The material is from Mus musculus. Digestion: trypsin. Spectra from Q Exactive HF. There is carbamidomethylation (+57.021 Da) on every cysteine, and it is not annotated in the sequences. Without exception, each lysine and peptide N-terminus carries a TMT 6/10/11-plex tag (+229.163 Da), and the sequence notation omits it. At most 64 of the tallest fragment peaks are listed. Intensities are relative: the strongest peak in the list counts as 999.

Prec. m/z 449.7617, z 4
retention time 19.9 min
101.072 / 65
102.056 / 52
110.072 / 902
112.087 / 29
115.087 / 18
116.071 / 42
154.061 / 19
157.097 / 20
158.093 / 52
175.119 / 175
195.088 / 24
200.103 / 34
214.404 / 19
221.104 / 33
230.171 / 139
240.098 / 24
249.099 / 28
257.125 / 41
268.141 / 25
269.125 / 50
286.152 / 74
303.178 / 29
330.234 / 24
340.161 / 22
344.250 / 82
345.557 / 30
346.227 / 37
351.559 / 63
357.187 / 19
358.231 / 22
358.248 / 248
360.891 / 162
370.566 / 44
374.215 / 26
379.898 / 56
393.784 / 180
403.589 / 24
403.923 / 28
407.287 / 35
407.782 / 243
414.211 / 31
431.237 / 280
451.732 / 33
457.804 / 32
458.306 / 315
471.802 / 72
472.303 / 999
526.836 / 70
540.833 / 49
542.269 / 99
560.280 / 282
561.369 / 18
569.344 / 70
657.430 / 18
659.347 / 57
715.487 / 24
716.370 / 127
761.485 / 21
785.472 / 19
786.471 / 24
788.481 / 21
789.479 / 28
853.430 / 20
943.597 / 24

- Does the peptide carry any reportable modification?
  No, nothing to report.

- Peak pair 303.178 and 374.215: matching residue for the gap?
  Observed 71.037, residue mass 71.037, matched to alanine (A).

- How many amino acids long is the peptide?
  12 residues long.

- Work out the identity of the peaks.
  175.119 y1, 303.178 y2, 374.215 y3, 431.237 y4, 560.280 y5, 659.347 y6, 716.370 y7, 853.430 y8, 358.231 b1, 715.487 b2, 358.248 b2++, 407.782 b3++, 943.597 b4, 472.303 b4++, 540.833 b5++, 360.891 b5+++, 569.344 b6++, 379.898 b6+++, 158.093 y1-NH3, 286.152 y2-NH3, 357.187 y3-NH3, 414.211 y4-NH3, 542.269 y5-H2O, 330.234 a1, 157.097 internal-GV, 195.088 internal-HG, 200.103 internal-AQ, 257.125 internal-GAQ, 101.072 imm Q, 102.056 imm E, 110.072 imm H, 112.087 imm R-NH3, 230.171 whole tag

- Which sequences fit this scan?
  QKVEHGVEGAQR [0.99]

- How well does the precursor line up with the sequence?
  The mass error is +3.9 ppm, as the calculated m/z is 449.7599.

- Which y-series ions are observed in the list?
  y1, y2, y3, y4, y5, y6, y7 and y8.

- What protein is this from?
  Junctophilin-2 (Jph2, Q9ET78), residues 358 to 369.

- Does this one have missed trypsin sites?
  Yes, 1: after K2.